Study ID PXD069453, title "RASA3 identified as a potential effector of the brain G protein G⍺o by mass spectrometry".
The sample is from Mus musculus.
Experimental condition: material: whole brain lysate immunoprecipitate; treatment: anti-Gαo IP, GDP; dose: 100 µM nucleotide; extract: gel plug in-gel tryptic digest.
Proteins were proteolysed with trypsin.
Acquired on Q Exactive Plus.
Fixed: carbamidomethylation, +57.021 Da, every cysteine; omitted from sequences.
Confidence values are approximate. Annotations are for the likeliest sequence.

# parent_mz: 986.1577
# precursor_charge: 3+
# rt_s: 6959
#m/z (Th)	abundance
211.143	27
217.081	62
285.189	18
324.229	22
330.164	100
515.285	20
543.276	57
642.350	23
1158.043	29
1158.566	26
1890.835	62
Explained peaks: y16+ = 1890.835, y20++ = 1158.043, b2+ +TD = 217.081, b3+ +I = 330.164, b6+ +VGG = 543.276, b7+ +V = 642.350, int. PI = 211.143, int. PII = 324.229
Possible peptides: {"TDIVGGVPIITPTQKEEVNECGESLDR": 0.60}